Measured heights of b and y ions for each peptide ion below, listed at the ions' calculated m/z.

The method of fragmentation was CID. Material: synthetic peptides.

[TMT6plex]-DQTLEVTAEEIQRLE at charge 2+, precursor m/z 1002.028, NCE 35
345.197 21 b_1
417.246 3 y_3
473.256 12 b_2
545.304 5 y_4
574.303 22 b_3
658.388 28 y_5
658.838 16 y_11++
687.387 24 b_4
787.431 31 y_6
816.430 68 b_5
871.960 100 b_13++
915.498 51 b_6
916.473 25 y_7
928.502 64 b_14++
987.511 14 y_8
1016.546 15 b_7
1087.583 14 b_8
1088.558 47 y_9
1187.627 44 y_10
1216.626 25 b_9
1316.669 27 y_11
1345.668 24 b_10
1429.753 20 y_12
1458.753 11 b_11
1530.801 15 y_13
1586.811 6 b_12
1658.859 19 y_14

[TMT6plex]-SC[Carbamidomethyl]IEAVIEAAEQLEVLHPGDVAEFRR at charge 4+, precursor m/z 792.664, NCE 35
239.648 1 y_3++
389.222 7 y_6++
395.204 2 y_10+++
446.735 2 y_7++
475.246 2 y_8++
477.233 6 b_2
478.288 3 y_3
523.773 22 y_9++
546.630 1 y_14+++
589.316 4 y_15+++
590.317 7 b_3
592.302 58 y_10++
607.331 1 y_4
632.331 3 y_16+++
648.844 32 y_11++
656.010 5 y_17+++
678.368 2 y_5
679.689 9 y_18+++
698.378 33 y_12++
719.360 34 b_4
722.703 5 y_19+++
760.397 23 y_20+++
762.900 100 y_13++
777.437 17 y_6
817.099 2 y_22+++
819.442 64 y_14++
860.114 2 y_23+++
883.471 46 y_15++
889.465 75 b_6
892.464 2 y_7
947.992 67 y_16++
949.485 16 y_8
951.152 2 y_25+++
983.511 83 y_17++
998.513 5 b_25+++
1002.549 21 b_7
1019.029 56 y_18++
1046.538 2 y_9
1061.556 15 b_17++
1083.551 62 y_19++
1110.083 2 b_18++
1131.592 12 b_8
1140.093 31 y_20++
1189.627 6 y_21++
1196.107 6 b_20++
1202.629 9 b_9
1273.666 5 b_10
1346.209 2 y_24++
1402.708 3 b_11

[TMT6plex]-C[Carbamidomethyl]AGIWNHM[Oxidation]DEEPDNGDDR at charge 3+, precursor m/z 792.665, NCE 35
288.622 3 y_5++
290.146 31 y_2
390.201 3 b_1
461.238 3 b_2
462.194 3 y_4
518.259 10 b_3
534.766 34 b_7++
576.237 100 y_5
608.284 24 b_8++
631.344 38 b_4
665.797 24 b_9++
691.264 17 y_6
723.265 21 y_12++
730.318 34 b_10++
794.840 3 b_11++
817.423 21 b_5
873.326 3 y_14++
900.880 55 b_13++
917.360 21 y_8
931.466 62 b_6
958.379 10 y_16++
1043.925 62 b_16++
1046.402 24 y_9
1068.525 14 b_7
1101.439 24 b_17++
1161.429 31 y_10
1308.464 14 y_11

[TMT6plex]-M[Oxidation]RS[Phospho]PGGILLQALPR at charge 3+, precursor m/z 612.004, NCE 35
175.119 2 y_1
267.157 3 b_2++
272.172 10 y_2
292.679 2 y_5++
350.656 39 b_3++
377.206 6 b_1
385.256 5 y_3
399.183 3 b_4++
427.693 13 b_5++
456.293 24 y_4
462.305 1 y_8++
490.816 11 y_9++
512.746 21 b_7++
519.327 2 y_10++
533.307 2 b_2
567.853 40 y_11++
569.288 34 b_8++
584.352 100 y_5
625.830 9 b_9++
651.352 8 y_12++
689.859 9 b_10++
697.436 26 y_6
700.305 4 b_3
725.378 11 b_11++
729.403 39 y_13++
781.920 19 b_12++
797.358 3 b_4
810.520 34 y_7
830.446 13 b_13++
854.379 1 b_5
923.604 12 y_8
980.625 12 y_9
1024.485 4 b_7
1037.647 1 y_10
1134.699 53 y_11
1137.569 1 b_8

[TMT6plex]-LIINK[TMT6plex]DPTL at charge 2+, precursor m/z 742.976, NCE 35
343.254 4 b_1
456.338 4 b_2
520.865 3 b_5++
569.422 4 b_3
578.379 100 b_6++
677.429 6 b_8++
683.465 1 b_4
802.487 1 y_5
916.530 3 y_6
1029.614 4 y_7
1142.698 4 y_8
1155.750 2 b_6

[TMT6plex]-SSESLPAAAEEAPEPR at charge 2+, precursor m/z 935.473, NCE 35
272.172 14 y_2
317.202 4 b_1
404.234 5 b_2
498.267 8 y_4
533.277 26 b_3
569.304 49 y_5
620.309 45 b_4
698.347 18 y_6
733.393 67 b_5
827.389 6 y_7
830.446 3 b_6
898.427 13 y_8
901.483 11 b_7
969.464 7 y_9
972.520 12 b_8
1040.501 5 y_10
1043.557 10 b_9
1137.553 100 y_11
1172.600 16 b_10
1250.638 10 y_12
1301.642 38 b_11
1337.670 21 y_13
1372.679 19 b_12
1466.712 5 y_14
1553.744 8 y_15
1598.775 31 b_14
1695.828 2 b_15

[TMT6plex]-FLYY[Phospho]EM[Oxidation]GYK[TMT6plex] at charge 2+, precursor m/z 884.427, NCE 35
376.276 66 y_1
377.239 100 b_1
490.323 96 b_2
539.339 29 y_2
596.361 68 y_3
639.769 1 y_7++
653.386 68 b_3
743.396 34 y_4
872.439 12 y_5
896.416 23 b_4
1025.458 65 b_5
1115.468 39 y_6
1172.494 31 b_6
1229.515 22 b_7
1278.531 78 y_7
1391.616 63 y_8
1392.578 68 b_8

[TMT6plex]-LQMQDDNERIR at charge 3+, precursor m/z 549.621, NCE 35
175.119 13 y_1
222.656 15 y_3++
287.177 2 y_4++
288.203 12 y_2
343.254 8 b_1
344.198 99 y_5++
401.712 100 y_6++
444.304 4 y_3
459.225 6 y_7++
471.313 39 b_2
523.255 6 y_8++
573.347 3 y_4
588.775 6 y_9++
602.353 18 b_3
652.804 7 y_10++
680.330 52 b_9++
687.390 5 y_5
730.412 9 b_4
736.872 19 b_10++
802.417 5 y_6
845.439 44 b_5
960.466 28 b_6
1203.551 6 b_8